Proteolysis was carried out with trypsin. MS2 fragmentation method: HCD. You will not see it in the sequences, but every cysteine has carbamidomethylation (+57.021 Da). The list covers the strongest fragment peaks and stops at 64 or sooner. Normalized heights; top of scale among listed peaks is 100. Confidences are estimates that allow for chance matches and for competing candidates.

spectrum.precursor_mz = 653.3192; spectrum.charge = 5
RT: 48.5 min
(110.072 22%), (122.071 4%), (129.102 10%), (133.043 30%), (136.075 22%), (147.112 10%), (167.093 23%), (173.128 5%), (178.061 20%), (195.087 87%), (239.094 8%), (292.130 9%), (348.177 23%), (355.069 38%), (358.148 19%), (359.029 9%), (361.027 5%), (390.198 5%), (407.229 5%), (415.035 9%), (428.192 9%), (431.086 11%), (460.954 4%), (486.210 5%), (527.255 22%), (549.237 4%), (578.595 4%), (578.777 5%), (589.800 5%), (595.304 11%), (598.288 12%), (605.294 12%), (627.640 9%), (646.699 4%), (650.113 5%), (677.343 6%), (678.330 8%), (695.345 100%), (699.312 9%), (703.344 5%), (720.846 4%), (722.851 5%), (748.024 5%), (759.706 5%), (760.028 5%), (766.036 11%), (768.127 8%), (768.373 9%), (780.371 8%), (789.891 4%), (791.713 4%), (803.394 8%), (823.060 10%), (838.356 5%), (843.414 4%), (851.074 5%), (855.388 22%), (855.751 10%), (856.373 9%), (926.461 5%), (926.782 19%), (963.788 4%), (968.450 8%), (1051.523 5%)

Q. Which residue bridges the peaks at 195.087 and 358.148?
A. Here the gap is 163.061, a match for tyrosine (Y) with its residue mass of 163.063.

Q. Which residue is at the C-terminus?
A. Lysine (K)

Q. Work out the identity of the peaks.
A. 147.11 y1 +K, 390.20 y3 +QD, 527.26 y4 +H, 598.29 y5 +A, 695.35 y6 +P, 348.18 y6++, 855.39 y7 +C, 428.19 y7++, 968.45 y8 +L, 578.78 y10++ +TS, 843.41 y15++, 926.46 y24+++, 195.09 b2 +GH, 358.15 b3 +Y, 486.21 b4 +Q, 699.31 b6 +NV, 720.85 b12++, 803.39 b21+++, 129.10 y1-H2O, 677.34 y6-H2O, 678.33 y6-NH3, 838.36 y7-NH3, 780.37 b7-H2O, 167.09 a2, 292.13 int. YQ, 549.24 int. PAHQD, 110.07 immonium H, 133.04 immonium C(cam), 136.08 immonium Y

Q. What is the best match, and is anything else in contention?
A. GHYQNVVEVREEHSSKVQTSLCPAHQDK (prob. 0.99)